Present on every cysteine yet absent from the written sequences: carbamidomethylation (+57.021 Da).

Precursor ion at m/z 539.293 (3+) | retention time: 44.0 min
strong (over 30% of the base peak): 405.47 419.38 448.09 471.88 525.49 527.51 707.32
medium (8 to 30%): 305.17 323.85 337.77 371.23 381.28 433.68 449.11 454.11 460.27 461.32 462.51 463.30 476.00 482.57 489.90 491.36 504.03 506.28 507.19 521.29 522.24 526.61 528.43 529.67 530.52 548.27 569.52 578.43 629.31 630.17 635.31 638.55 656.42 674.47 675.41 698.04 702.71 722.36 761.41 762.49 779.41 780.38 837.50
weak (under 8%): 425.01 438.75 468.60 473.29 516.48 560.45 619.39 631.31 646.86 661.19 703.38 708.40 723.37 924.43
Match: SRIGIFYGSSSGVTGK
Reliability: very strong
Modified residues: none | Chemical formula: C71H114N20O23 | Intensity explained: 48% | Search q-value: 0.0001
Fragment assignments: 305.17 y3; 337.77 b6^2; 419.38 b7^2; 438.75 b8-H2O^2; 448.09 b8^2; 461.32 y5; 471.88 y10^2; 491.36 b9^2; 527.51 b5; 528.43 b5 M+1; 548.27 y6; 578.43 b11^2; 635.31 y7; 656.42 b6-H2O or b13^2; 674.47 b6; 698.04 b14-H2O^2; 707.32 b14^2; 722.36 y8; 723.37 y8 M+1; 779.41 y9; 780.38 y9 M+1; 837.50 b7; 924.43 y10-H2O

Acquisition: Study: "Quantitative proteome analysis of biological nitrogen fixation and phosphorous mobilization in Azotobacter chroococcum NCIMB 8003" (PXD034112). The sample: organism: Azotobacter chroococcum; strain: NCIMB 8003; material: cells. The protease used was trypsin. Instrument = Orbitrap Fusion; fragmentation = CID. Fragments were measured at unit resolution, so match them within 0.5 m/z.